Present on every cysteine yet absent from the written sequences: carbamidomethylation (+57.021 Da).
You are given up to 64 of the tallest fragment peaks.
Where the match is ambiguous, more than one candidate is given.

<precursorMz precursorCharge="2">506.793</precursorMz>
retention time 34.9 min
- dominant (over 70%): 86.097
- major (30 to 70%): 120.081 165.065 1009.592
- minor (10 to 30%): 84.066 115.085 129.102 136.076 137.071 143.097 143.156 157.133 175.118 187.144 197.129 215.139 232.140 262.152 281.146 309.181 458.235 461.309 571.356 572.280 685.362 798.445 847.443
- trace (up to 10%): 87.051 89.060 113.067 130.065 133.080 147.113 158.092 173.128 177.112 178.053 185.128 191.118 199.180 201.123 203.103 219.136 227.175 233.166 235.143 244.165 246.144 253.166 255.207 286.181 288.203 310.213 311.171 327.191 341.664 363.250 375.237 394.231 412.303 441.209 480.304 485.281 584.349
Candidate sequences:
1) LTILNPEGR | 0.99
Modifications: none | Formula: C44H77N13O14 | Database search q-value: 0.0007 | Stretches of unproven order: L1-T2, P6-E7
Ions assigned: 86.097 imm L/I | 158.092 y1-NH3 | 175.118 y1 | 187.144 a2 | 197.129 b2-H2O | 215.139 b2 | 232.140 y2 | 310.213 b3-H2O | 441.209 y4-NH3 | 458.235 y4 | 572.280 y5 | 685.362 y6 | 798.445 y7

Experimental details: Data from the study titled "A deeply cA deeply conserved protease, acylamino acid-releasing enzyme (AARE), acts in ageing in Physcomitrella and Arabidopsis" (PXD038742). Conditions of this sample: organism: Physcomitrella patens. Protease used: trypsin. For these measurements the instrument was Q Exactive.